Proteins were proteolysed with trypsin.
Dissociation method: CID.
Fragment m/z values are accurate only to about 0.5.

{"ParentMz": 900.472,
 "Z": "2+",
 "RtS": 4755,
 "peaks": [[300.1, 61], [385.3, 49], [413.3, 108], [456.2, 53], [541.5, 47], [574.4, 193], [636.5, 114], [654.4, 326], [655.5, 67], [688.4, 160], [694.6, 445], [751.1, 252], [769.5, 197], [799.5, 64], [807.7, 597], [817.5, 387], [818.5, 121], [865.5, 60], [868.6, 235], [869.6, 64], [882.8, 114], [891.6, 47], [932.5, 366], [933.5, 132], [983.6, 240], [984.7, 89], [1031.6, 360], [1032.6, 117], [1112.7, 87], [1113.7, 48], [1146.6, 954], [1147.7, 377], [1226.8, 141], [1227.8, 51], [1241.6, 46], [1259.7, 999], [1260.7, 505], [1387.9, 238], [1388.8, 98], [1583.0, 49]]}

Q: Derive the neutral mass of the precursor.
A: A neutral mass of 1798.929 Da follows from (m/z − 1.00728) × 2.

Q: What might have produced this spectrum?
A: ADILKLDVDENPSTAAK (99%)

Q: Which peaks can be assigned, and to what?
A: 300.1 b3, 385.3 a4, 413.3 b4, 541.5 b5, 574.4 y6, 636.5 b6-H2O, 654.4 b6, 655.5 b6 13C, 688.4 y7, 694.6 y13^2+, 751.1 y14^2+, 769.5 b7, 799.5 y8-H2O, 807.7 y15^2+, 817.5 y8, 818.5 y8 13C, 868.6 b8, 869.6 b8 13C, 891.6 precursor-H2O^2+, 932.5 y9, 933.5 y9 13C, 983.6 b9, 984.7 b9 13C, 1031.6 y10, 1032.6 y10 13C, 1112.7 b10, 1113.7 b10 13C, 1146.6 y11, 1147.7 y11 13C, 1226.8 b11, 1227.8 b11 13C, 1241.6 y12-H2O, 1259.7 y12, 1260.7 y12 13C, 1387.9 y13, 1388.8 y13 13C, 1583.0 b15

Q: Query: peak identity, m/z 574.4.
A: The ion observed at m/z 574.4 is y6. It represents the last 6 residues (PSTAAK), charge 1+.

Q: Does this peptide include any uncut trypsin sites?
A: 1 in total, after K5.